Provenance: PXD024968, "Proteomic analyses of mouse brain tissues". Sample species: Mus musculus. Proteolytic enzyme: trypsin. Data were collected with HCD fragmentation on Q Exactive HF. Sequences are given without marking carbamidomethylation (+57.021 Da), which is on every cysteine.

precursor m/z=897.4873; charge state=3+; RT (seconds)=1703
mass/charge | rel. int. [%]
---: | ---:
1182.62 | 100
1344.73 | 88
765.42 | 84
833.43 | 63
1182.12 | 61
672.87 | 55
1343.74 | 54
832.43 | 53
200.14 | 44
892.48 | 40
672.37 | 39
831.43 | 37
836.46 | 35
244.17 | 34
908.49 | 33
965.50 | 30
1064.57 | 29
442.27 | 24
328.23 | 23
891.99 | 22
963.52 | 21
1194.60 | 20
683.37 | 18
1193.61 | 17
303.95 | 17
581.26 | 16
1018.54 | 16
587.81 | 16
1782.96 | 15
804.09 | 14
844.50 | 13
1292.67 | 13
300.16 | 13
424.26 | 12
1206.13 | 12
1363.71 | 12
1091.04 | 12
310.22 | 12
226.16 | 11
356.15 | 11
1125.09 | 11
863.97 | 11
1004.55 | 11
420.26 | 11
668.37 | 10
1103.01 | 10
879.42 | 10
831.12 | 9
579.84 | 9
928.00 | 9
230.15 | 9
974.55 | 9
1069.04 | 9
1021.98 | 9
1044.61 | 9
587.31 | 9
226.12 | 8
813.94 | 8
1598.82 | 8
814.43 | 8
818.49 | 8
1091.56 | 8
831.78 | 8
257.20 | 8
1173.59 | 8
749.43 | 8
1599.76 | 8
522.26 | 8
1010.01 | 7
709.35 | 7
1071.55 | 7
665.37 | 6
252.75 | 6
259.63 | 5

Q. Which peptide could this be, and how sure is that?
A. AKKPEEPQPPPKAVEVEAPPEPTPK
Match probability: 99%

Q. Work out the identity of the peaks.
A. 200.14 is b2, 226.12 is int(PQ), 226.16 is y2-H2O, 244.17 is y2, 257.20 is int(KK), 300.16 is int(AVE), 310.22 is b3-H2O, 328.23 is b3, 356.15 is int(PEE), 420.26 is int(PPPK), 424.26 is y4-H2O, 442.27 is y4, 581.26 is int(PEEPQ), 665.37 is b6-H2O, 668.37 is y6, 683.37 is b6, 749.43 is b14 2+, 765.42 is y7, 813.94 is b15 2+, 836.46 is y8, 891.99 is y17 2+, 892.48 is y17 2+ isotope, 908.49 is b8, 928.00 is b17 2+, 963.52 is b18 2+, 965.50 is y9, 1004.55 is y19 2+, 1064.57 is y10, 1069.04 is y20 2+, 1125.09 is b21 2+, 1173.59 is y22-NH3 2+, 1182.12 is y22 2+, 1182.62 is b11-NH3, 1193.61 is y11, 1292.67 is y12, 1363.71 is y13, 1782.96 is y17